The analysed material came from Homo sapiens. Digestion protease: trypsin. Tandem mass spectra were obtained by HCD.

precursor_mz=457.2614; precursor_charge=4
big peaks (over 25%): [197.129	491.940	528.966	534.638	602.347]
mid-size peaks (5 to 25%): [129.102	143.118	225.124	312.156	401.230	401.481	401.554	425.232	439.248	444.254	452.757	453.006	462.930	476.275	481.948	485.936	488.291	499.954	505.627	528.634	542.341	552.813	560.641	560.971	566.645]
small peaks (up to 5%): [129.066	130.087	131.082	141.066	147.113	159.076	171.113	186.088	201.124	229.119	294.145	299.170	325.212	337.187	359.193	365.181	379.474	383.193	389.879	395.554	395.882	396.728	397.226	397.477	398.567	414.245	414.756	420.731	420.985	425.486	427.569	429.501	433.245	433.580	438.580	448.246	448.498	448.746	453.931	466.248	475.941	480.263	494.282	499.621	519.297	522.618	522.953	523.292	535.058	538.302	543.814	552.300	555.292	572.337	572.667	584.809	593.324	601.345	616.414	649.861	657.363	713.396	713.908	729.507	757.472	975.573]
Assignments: y1 +K 147.113; y3 +PD 359.193; y6 +PTR 713.396; y9(2+) +APR 519.297; y10(3+) +R 398.567; y11(3+) +H 444.254; y12(3+) +L 481.948; y13(3+) +A 505.627; y13(4+) 379.474; y14(3+) +S 534.638; y14(4+) 401.230; y15(3+) +L 572.337; y15(4+) 429.501; b2 +(-17.03)-QL 225.124; b3 +S 312.156; b4 +A 383.193; b15(3+) 560.641; y1-18 129.102; y1-17 130.087; y11-17(2+) 657.363; y12-17(2+) 713.908; b3-18 294.145; b4-18 365.181; a2 197.129; precursor-18(4+) 452.757; precursor-17(4+) 453.006; internal-SA-28 131.082; internal-SA-18 141.066; internal-SA 159.076; internal-LS 201.124; y14(4+) 13C 401.481; b15(3+) 13C 560.971
Possible peptides:
* (-17.03)-QLSALHRAPRPTRPDK: secure, 99%
Formula: C79H132N28O22
Theoretical neutral mass: 1825.0071 Da
Precursor error: +5.1 ppm
Measured neutral mass: 1825.016 Da
Order not shown by the fragments: A8-R10, P11-R13, P14-D15